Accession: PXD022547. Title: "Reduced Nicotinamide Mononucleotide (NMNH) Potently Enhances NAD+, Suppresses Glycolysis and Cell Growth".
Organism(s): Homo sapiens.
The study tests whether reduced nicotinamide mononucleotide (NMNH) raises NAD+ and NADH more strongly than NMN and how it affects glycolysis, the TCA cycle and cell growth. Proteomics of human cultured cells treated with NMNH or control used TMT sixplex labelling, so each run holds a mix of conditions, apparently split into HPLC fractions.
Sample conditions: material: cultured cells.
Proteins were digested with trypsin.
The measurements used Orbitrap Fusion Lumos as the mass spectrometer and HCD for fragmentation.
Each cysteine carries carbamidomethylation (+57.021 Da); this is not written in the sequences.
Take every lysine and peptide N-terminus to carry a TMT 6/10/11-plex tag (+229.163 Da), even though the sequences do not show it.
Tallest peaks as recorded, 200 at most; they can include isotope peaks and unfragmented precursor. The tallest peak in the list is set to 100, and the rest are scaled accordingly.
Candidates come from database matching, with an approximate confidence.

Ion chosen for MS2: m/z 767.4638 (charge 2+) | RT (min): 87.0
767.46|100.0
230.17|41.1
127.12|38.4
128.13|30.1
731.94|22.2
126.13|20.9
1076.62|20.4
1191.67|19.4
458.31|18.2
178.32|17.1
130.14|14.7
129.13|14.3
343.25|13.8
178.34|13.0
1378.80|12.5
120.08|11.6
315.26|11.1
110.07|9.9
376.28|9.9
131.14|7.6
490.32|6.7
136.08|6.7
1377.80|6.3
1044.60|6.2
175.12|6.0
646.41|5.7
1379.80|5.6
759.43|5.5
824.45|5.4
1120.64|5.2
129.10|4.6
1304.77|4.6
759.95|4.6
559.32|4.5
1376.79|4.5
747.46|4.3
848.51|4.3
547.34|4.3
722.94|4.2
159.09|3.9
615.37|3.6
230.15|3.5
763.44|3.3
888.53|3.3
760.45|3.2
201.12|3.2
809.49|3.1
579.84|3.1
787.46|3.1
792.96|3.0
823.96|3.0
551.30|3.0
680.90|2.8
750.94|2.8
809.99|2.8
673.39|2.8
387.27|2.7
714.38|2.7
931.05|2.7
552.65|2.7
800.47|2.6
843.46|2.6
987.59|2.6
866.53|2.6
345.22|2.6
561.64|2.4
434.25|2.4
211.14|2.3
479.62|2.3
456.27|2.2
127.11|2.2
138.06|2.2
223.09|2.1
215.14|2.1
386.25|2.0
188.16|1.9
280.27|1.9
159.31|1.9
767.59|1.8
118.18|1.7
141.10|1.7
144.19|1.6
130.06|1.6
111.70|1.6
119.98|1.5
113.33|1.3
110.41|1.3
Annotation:
mz,ion
345.22,y3
458.31,y4
787.46,y7
987.59,y9
1044.60,y10
1191.67,y11
343.25,b1
490.32,b2
547.34,b3
646.41,b4
747.46,b5
848.51,b6
1076.62,b8
722.94,b11^2
315.26,a1
767.46,precursor^2
120.08,imm(F)
230.17,tag ion
126.13,reporter ion
127.12,reporter ion
128.13,reporter ion
129.13,reporter ion
130.14,reporter ion
131.14,reporter ion
Best hit: IFGVTTLDIVRA (very high, 99%)
Elemental formula: C68[13C]4H121N16[15N]O19
Monoisotopic mass: 1532.9129 Da
Error: +0.1 ppm
Intensity explained: 61%
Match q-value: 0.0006
Protein match: Malate dehydrogenase, mitochondrial (MDH2, P40926)
Residues: 166-177
Taxon: Homo sapiens
Specificity: one end was not made by the enzyme
Order not shown by the fragments: L7-D8, V10-R11